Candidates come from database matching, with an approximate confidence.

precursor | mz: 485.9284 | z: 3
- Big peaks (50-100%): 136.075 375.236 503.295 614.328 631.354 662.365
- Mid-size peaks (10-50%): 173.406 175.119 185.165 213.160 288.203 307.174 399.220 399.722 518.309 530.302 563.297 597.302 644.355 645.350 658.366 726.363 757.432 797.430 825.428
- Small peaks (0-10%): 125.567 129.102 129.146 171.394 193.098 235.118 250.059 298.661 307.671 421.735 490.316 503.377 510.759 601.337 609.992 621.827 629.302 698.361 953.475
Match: VPHALSGYQQSLR
Probability: 0.99
Modified residues: none
Molecular formula: C64H102N20O19
Calculated monoisotopic mass: 1454.7630 Da
Precursor error: +0.2 ppm
Matched intensity: 63%
Cleavages seen: 7 of 12
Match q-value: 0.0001
Protein: DUF885 domain-containing protein (FEAC_05090, A0A0D8FX93)
Measured neutral mass: 1454.763 Da
Labelled peaks:
immonium Y: 136.075
y1: 175.119
int(PH): 235.118
y2: 288.203
y5-H2O++: 307.174
y5-NH3++: 307.671
y3: 375.236
a5: 490.316
y4: 503.295
b5: 518.309
int(PHALSG): 563.297
y5-NH3: 614.328
y5: 631.354
b7-H2O: 644.355
b7: 662.365
a8: 797.430
b8: 825.428
b9: 953.475

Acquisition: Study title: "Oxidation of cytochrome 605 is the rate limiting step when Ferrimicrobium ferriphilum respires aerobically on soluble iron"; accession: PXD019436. Origin (species): Ferrimicrobium acidiphilum DSM 19497. The protein sample was treated with trypsin for digestion. The fragmentation method was HCD, and the measurements were made on Orbitrap Fusion.